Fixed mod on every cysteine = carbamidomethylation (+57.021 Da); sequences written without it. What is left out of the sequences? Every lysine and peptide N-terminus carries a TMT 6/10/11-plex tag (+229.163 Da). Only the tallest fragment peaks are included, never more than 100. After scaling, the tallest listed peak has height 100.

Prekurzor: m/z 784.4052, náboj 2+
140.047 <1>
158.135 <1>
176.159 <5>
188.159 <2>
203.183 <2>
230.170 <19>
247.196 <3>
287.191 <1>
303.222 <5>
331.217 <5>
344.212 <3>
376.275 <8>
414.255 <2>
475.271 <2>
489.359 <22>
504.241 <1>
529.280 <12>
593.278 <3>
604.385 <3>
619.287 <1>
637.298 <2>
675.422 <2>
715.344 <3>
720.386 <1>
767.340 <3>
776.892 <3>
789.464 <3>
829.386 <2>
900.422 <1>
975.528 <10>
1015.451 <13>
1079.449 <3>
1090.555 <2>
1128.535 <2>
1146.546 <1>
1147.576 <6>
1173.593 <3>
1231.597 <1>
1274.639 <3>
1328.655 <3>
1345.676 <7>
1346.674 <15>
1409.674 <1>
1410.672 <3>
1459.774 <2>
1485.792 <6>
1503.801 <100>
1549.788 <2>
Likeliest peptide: TM[Oxidation]DGENADLK
Conf.: secure, 99%
Explained intensity: 40%
Protein match: Peptidase metallopeptidase domain-containing protein (NEMVEDRAFT_v1g15302, A7SCE7)
Residues: 110-119
Order not fixed by the main ion series: G4-E5
Fragment assignments:
  230.170 intact tag
  303.222 a1
  331.217 b1
  376.275 y1
  414.255 b2-CH4SO
  489.359 y2
  529.280 b3-CH4SO
  593.278 b3
  604.385 y3
  675.422 y4
  715.344 b5-CH4SO
  789.464 y5
  829.386 b6-CH4SO
  900.422 b7-CH4SO
  975.528 y7
  1015.451 b8-CH4SO
  1079.449 b8
  1090.555 y8
  1128.535 b9-CH4SO
  1173.593 y9-CH4SO

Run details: Species sampled: Nematostella vectensis. Enzyme used for proteolysis: trypsin. Measured on Q Exactive.